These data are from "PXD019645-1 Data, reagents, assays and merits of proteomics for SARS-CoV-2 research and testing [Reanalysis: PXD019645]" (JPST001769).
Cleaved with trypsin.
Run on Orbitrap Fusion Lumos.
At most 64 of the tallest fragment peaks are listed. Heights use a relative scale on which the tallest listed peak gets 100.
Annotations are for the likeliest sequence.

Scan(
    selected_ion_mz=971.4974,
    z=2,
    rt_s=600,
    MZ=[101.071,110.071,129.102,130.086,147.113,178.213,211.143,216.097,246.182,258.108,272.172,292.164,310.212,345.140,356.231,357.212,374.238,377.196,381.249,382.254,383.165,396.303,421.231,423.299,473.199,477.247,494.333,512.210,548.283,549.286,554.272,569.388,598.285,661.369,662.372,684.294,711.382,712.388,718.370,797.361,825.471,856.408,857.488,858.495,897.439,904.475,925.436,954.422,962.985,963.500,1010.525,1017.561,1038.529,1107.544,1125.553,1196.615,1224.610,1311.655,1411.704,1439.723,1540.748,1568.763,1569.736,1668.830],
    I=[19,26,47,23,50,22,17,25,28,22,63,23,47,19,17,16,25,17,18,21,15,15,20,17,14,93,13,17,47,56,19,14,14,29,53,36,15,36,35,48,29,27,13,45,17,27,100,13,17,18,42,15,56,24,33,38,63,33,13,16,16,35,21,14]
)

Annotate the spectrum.
y1 +K = 147.11 | y2 +V = 246.18 | y3 +Q = 374.24 | y6 +SQE = 718.37 | y8 +SV = 904.48 | y9 +L = 1017.56 | b3 +[Gln->pyro-Glu]-QRD = 383.17 | b4 +E = 512.21 | b6 +TA = 684.29 | b8 +LQ = 925.44 | b9 +L = 1038.53 | b10 +S = 1125.55 | b11 +V = 1224.61 | b12 +S = 1311.66 | b13 +Q = 1439.72 | b14 +E = 1568.76 | y1-18 = 129.10 | y1-17 = 130.09 | y3-18 = 356.23 | y3-17 = 357.21 | b10-18 = 1107.54 | b10-18^2+ = 554.27 | a8 = 897.44 | a9 = 1010.53 | prec-17^2+ = 962.99 | internal SQE = 345.14 | internal SQEQ = 473.20 | Imm-Q = 101.07

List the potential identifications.
#1 [Gln->pyro-Glu]-QRDETALQLSVSQEQVK, 99%

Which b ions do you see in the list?
b3, b4, b6, b8, b9, b10, b11, b12, b13 and b14.